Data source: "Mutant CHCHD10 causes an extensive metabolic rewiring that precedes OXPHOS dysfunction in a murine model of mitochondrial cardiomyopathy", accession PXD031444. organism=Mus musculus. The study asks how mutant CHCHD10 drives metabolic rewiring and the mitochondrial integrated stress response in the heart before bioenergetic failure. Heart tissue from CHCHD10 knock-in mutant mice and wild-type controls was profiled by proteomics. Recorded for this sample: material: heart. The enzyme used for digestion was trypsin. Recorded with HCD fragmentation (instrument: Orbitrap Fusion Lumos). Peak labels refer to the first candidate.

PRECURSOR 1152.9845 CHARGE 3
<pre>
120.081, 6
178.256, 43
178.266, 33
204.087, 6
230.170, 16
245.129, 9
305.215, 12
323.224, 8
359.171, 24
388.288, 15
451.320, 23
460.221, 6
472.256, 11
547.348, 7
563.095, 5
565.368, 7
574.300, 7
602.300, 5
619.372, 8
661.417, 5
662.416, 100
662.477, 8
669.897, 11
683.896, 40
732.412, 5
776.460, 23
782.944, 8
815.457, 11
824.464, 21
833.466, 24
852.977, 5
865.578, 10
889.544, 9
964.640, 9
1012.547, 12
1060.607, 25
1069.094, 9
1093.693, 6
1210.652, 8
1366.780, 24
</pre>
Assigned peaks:
y1: 451.32
y2: 565.37
y3: 662.42
y4: 776.46
y5: 889.54
y7: 1060.61
b2: 865.58
b3: 964.64
b4: 1093.69
b4++: 547.35
b6++: 619.37
b7: 1366.78
b7++: 683.90
b8++: 732.41
b9++: 782.94
b10++: 833.47
b13++: 1012.55
b14++: 1069.09
b10-H2O++: 824.46
internal-PF: 245.13
internal-PFN: 359.17
internal-TPFN: 460.22
internal-PFNL: 472.26
internal-K(tmtpro)VE: 661.42
imm. F: 120.08
whole tag: 305.22
Peptide call: (tmtpro)-QK(tmtpro)VEGSEPTTPFNLFIGNLNPNK(tmtpro) (0.99)
PTMs: a TMTpro tag on the N-terminus, a TMTpro tag on K2 and a TMTpro tag on K23 | Explained intensity: 71% | Bonds covered: 16 of 22 | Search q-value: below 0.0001 | From protein: Nucleolin (Ncl, P09405) | Observed mass: 3455.932 Da | Residues whose order the peaks leave open: Q1-K2, G5-S6, P11-N13, F15-I16, G17-N18